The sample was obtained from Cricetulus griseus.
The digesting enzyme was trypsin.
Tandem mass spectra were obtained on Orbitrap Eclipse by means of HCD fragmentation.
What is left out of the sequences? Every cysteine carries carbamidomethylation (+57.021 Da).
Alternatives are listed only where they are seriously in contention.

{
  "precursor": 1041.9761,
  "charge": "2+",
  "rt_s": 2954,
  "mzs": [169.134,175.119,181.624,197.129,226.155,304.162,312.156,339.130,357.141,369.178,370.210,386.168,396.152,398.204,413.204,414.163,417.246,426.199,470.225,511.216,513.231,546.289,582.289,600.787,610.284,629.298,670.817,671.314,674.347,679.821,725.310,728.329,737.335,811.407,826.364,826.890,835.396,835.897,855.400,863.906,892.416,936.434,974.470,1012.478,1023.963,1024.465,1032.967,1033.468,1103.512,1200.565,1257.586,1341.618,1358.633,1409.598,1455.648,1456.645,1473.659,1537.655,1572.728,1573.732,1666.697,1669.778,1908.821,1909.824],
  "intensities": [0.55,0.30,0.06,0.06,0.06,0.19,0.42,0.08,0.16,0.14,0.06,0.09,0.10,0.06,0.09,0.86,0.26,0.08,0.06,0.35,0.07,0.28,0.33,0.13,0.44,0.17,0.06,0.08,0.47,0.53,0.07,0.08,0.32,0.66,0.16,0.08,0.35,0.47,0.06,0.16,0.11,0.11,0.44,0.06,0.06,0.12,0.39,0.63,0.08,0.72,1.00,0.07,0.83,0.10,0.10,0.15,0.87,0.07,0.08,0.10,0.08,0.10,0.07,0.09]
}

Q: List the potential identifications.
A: (pyro)-QTSGGPVDTGPEYHQELER (99%)

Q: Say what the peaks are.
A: 175.119 = y1; 304.162 = y2; 417.246 = y3; 546.289 = y4; 674.347 = y5; 811.407 = y6; 974.470 = y7; 1103.512 = y8; 1200.565 = y9; 600.787 = y9++; 1257.586 = y10; 629.298 = y10++; 1358.633 = y11; 679.821 = y11++; 1473.659 = y12; 737.335 = y12++; 1572.728 = y13; 1669.778 = y14; 835.396 = y14++; 863.906 = y15++; 892.416 = y16++; 357.141 = b4; 414.163 = b5; 511.216 = b6; 610.284 = b7; 725.310 = b8; 826.364 = b9; 1409.598 = b14; 1537.655 = b15; 1666.697 = b16; 1908.821 = b18; 1341.618 = y11-NH3; 670.817 = y11-H2O++; 671.314 = y11-NH3++; 1455.648 = y12-H2O; 1456.645 = y12-NH3; 728.329 = y12-H2O++; 855.400 = y15-NH3++; 339.130 = b4-H2O; 396.152 = b5-H2O; 386.168 = a5; 582.289 = a7; 1032.967 = p-H2O++; 1033.468 = p-NH3++; 169.134 = int(PV-CO); 197.129 = int(PV); 312.156 = int(PVD); 369.178 = int(GPVD); 413.204 = int(PVDT); 470.225 = int(PVDTG); 835.897 = y14++ iso1; 1573.732 = y13 iso1; 1909.824 = b18 iso1

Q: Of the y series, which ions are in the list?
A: y1, y2, y3, y4, y5, y6, y7, y8, y9, y10, y11, y12, y13, y14, y15 and y16.

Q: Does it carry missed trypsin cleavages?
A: No missed sites.